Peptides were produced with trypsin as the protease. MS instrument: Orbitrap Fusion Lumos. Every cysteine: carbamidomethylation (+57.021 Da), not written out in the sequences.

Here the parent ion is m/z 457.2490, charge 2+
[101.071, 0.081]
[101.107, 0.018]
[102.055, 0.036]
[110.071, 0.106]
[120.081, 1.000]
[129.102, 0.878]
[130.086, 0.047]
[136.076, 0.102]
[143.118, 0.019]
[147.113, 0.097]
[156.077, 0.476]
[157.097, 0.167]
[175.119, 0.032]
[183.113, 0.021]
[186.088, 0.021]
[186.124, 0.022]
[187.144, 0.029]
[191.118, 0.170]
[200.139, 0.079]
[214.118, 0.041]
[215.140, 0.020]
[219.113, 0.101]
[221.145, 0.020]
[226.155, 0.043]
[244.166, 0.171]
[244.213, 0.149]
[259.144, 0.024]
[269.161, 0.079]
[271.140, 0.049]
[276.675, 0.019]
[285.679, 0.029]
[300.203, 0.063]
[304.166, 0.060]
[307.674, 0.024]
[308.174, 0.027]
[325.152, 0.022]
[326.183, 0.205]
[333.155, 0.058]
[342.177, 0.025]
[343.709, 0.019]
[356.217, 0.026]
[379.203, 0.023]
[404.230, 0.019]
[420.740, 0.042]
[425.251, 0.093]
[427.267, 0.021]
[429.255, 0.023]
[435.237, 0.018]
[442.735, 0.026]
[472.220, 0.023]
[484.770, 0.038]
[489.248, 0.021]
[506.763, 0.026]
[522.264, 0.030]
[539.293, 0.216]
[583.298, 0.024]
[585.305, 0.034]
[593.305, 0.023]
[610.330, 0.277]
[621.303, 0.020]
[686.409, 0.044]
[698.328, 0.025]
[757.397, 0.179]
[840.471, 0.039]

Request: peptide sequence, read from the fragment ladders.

In neutral form, the 2+ precursor at m/z 457.2490 has a mass of 912.483 Da.

y series, C-terminal residue first, counted from water plus a proton (19.018):
y1 156.077: +137.059 = H
y2 269.161: +113.084 = L/I
y3 326.183: +57.022 = G
y4 425.251: +99.068 = V
y5 539.293: +114.042 = N
y6 610.330: +71.037 = A
y7 757.397: +147.067 = F
From the last y ion to the whole peptide (MH+): 156.09 = a gap that may be R, or G + V (this step gives no order)

From the N-terminus, the b series, with one proton (1.007) as its origin:
b 157.097: +156.090 = a gap that may be R, or G + V (this step gives no order)
b 304.166: +147.069 = F
b 489.248: +185.082 = a gap that may be A + N, or G + Q (this step gives no order)

What the steps support is [156.090 Da]FANVGLH; they leave the rest open. Mass does not tell L from I, so L stands for either.

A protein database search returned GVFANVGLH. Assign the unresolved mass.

GV weighs 156.090, for the gap of 156.090.
Its calculated mass is 912.482 Da, and the precursor gives 912.483.

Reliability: near certain
Peak identities: 110.071: H immonium, 120.081: F immonium, 129.102: a2, 156.077: y1, 157.097: b2, 186.088: int(AN), 186.124: int(NV-CO), 191.118: int(FA-CO), 214.118: int(NV), 219.113: int(FA), 269.161: y2, 271.140: int(NVG), 304.166: b3, 308.174: y3-H2O, 326.183: y3, 333.155: int(FAN), 342.177: int(ANVG), 379.203: y7²⁺, 425.251: y4, 472.220: b5-NH3, 489.248: b5, 522.264: y5-NH3, 539.293: y5, 593.305: y6-NH3, 610.330: y6, 757.397: y7